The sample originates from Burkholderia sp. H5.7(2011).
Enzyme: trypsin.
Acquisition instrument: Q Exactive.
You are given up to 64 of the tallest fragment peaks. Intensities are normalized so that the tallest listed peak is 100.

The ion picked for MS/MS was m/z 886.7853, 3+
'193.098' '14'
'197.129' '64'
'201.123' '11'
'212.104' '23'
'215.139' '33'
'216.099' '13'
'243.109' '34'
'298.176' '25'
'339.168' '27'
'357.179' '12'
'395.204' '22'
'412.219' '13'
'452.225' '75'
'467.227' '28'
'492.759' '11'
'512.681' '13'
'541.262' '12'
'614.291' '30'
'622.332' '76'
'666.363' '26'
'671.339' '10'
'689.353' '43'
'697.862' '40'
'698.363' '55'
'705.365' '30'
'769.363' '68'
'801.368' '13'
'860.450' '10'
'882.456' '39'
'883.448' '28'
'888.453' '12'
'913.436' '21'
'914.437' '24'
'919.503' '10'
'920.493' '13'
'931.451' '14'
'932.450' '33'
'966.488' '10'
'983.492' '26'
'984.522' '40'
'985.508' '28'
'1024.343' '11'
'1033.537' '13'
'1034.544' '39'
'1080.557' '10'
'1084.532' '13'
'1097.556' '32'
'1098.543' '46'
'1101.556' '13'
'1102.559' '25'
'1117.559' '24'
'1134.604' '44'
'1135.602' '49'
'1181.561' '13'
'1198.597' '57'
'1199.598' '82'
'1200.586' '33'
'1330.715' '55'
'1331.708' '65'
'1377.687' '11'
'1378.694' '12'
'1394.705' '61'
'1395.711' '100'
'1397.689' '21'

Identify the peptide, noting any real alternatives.
- ELNQFADLLGYPVTNTLM[Oxidation]GLGGYR: 0.99

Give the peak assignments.
197.129 [int(PV)]; 201.123 [int(VT)]; 215.139 [a2+]; 216.099 [int(TN)]; 243.109 [int(NQ)]; 298.176 [int(PVT)]; 339.168 [b3-H2O+]; 357.179 [b3+]; 395.204 [y3+]; 412.219 [int(PVTN)]; 452.225 [y4+]; 467.227 [b4-H2O+]; 614.291 [b5-H2O+]; 622.332 [y6+]; 689.353 [y13-NH3++]; 697.862 [y13++]; 698.363 [y13++ iso1]; 705.365 [y7-CH4SO+]; 769.363 [y7+]; 882.456 [y8+]; 913.436 [b8-H2O+]; 914.437 [b8-NH3+]; 919.503 [y9-CH4SO+]; 931.451 [b8+]; 966.488 [y9-NH3+]; 983.492 [y9+]; 1033.537 [y10-CH4SO+]; 1084.532 [b10-NH3+]; 1097.556 [y10+]; 1101.556 [b10+]; 1181.561 [y11-NH3+]; 1198.597 [y11+]; 1199.598 [y22-H2O++]; 1330.715 [y13-CH4SO+]; 1331.708 [y13-CH4SO+ iso1]; 1377.687 [y13-NH3+]; 1378.694 [y13-NH3+ iso1]; 1394.705 [y13+]; 1395.711 [y13+ iso1]

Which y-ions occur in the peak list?
y3, y4, y6, y7, y8, y9, y10, y11 and y13.